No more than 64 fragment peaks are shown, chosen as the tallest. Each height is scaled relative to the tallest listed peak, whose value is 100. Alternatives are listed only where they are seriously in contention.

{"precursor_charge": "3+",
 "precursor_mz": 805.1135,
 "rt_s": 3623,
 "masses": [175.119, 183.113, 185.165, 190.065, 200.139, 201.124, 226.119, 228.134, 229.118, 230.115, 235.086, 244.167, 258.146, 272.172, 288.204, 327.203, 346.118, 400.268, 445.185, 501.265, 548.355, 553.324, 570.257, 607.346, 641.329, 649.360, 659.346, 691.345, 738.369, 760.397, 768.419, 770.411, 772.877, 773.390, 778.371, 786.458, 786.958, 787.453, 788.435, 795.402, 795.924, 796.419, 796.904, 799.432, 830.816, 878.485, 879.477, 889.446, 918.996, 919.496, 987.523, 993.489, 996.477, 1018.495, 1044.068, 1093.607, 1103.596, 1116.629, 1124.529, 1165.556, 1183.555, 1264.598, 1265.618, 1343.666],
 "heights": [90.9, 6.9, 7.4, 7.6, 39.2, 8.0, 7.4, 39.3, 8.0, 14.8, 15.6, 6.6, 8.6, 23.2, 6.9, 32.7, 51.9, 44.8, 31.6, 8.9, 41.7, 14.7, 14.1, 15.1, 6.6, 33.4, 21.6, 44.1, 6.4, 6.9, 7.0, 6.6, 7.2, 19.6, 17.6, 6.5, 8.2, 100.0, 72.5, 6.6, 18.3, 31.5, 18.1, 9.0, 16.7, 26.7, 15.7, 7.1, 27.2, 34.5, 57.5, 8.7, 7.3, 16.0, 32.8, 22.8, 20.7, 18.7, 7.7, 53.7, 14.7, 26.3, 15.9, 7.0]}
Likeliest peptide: NLVLHSARPGAPPPQPLDLQHR 90%
PTMs: none
Precursor mass error: +2.0 ppm
Cleavages seen: 10 of 21
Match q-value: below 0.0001
Taxon: Homo sapiens
Measured neutral mass: 2412.319 Da
Fragment ions: 175.119 (y1); 200.139 (a2); 226.119 (int(PGA)); 228.134 (b2); 327.203 (b3); 553.324 (y4); 607.346 (b12 2+); 649.360 (y11 2+); 799.432 (precursor-NH3 3+); 878.485 (y7); 918.996 (y17 2+); 919.496 (y17 2+ isotope); 987.523 (y18 2+); 1044.068 (y19 2+); 1093.607 (y20 2+); 1103.596 (y9); 1116.629 (b11)

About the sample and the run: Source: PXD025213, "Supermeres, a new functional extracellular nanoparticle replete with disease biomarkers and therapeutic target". The sample comes from Homo sapiens. Protein digestion was performed with trypsin. The instrument in this experiment was Q Exactive Plus; ions were fragmented by HCD.